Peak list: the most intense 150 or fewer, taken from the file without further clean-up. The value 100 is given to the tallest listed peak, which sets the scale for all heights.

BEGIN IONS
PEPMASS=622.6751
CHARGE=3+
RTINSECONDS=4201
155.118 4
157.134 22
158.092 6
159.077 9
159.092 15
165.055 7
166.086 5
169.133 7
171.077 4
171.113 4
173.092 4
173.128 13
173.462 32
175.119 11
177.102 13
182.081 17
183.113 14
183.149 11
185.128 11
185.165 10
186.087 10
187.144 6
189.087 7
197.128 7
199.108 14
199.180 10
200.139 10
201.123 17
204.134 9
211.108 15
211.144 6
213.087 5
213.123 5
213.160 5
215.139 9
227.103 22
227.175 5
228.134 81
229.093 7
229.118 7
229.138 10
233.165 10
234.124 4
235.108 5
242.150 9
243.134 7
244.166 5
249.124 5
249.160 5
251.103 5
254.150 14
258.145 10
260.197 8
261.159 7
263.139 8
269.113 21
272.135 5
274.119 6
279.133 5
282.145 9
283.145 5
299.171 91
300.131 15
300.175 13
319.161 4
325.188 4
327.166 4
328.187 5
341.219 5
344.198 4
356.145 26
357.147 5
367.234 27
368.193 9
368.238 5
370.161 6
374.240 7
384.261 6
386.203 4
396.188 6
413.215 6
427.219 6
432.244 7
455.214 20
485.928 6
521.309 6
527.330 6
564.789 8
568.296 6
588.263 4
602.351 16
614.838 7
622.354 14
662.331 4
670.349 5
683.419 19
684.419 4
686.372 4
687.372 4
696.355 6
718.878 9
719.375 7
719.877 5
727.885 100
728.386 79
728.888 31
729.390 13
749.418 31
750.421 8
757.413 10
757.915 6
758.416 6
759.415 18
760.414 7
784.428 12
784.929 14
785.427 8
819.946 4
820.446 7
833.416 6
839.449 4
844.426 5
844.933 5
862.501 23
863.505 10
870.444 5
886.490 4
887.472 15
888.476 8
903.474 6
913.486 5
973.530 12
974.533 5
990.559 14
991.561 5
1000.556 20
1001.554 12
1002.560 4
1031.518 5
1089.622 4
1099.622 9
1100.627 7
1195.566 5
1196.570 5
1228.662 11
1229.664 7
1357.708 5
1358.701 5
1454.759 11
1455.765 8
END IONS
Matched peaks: 260.197 [y2], 374.240 [y3], 521.309 [y4], 261.159 [y4++], 759.415 [y6], 887.472 [y7], 1000.556 [y8], 1099.622 [y9], 1228.662 [y10], 614.838 [y10++], 1357.708 [y11], 1454.759 [y12], 727.885 [y12++], 784.428 [y13++], 819.946 [y14++], 228.134 [b2], 299.171 [b3], 870.444 [y7-NH3], 670.349 [y11-H2O++], 718.878 [y12-H2O++], 211.108 [b2-NH3], 282.145 [b3-NH3], 200.139 [a2], 341.219 [int. VIQ], 356.145 [int. PEE], 455.214 [int. PEEV], 568.296 [int. PEEVI], 696.355 [int. PEEVIQ], 229.138 [b2 M+1], 300.175 [b3 M+1], 357.147 [int. PEE M+1], 719.375 [y12-H2O++ M+1], 719.877 [y12-H2O++ M+2], 728.386 [y12++ M+1], 728.888 [y12++ M+2], 729.390 [y12++ M+3], 760.414 [y6 M+1], 784.929 [y13++ M+1], 785.427 [y13++ M+2], 820.446 [y14++ M+1], 888.476 [y7 M+1], 1001.554 [y8 M+1], 1002.560 [y8 M+2], 1100.627 [y9 M+1], 1229.664 [y10 M+1], 1358.701 [y11 M+1], 1455.765 [y12 M+1]
Proposed sequence: LNALPEEVIQHTFNLK
Confidence in the match: secure
PTMs: none; Calculated monoisotopic mass: 1865.0047 Da; Error: -0.7 ppm; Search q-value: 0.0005; Measured neutral mass: 1865.003 Da; Specificity: one end was not made by the enzyme; Residues whose order the peaks leave open: L1-N2, H11-T12, L15-K16

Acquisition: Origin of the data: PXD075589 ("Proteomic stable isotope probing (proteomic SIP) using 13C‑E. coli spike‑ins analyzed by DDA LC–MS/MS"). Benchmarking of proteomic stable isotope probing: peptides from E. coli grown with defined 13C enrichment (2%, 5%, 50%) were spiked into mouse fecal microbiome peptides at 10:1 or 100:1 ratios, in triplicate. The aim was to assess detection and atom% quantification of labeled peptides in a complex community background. Experimental condition: organism: mouse gut microbiome with Escherichia coli spike-in; material: feces peptides spiked with E. coli peptides; treatment: 13C-labeled E. coli peptide spike-in; dose: 2 atom% 13C. Protease for the digest: trypsin. The fragmentation method was HCD, and the measurements were made on Orbitrap Fusion.